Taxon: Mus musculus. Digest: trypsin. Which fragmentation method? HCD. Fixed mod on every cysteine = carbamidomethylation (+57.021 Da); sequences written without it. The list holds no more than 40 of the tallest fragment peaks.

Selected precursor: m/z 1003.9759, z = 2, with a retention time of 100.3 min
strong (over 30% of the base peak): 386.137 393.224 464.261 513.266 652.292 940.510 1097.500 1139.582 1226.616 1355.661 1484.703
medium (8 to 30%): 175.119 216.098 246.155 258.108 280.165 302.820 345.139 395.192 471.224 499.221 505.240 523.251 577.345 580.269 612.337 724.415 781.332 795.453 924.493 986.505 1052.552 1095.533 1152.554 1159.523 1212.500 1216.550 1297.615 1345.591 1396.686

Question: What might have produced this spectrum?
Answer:
  (-17.03)-QPVSQEESSQEAFIAFAR (very high, 99%)

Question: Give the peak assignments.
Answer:
y1	175.119
y2	246.155
y3	393.224
y4	464.261
y5	577.345
y6	724.415
y7	795.453
y8	924.493
y9	1052.552
y10	1139.582
y11	1226.616
y12	1355.661
y13	1484.703
b4	395.192
b5	523.251
b6	652.292
b7	781.332
b11	1212.500
b5-18	505.240
a3	280.165
int(SQ)	216.098
int(QE)	258.108
int(SQE)	345.139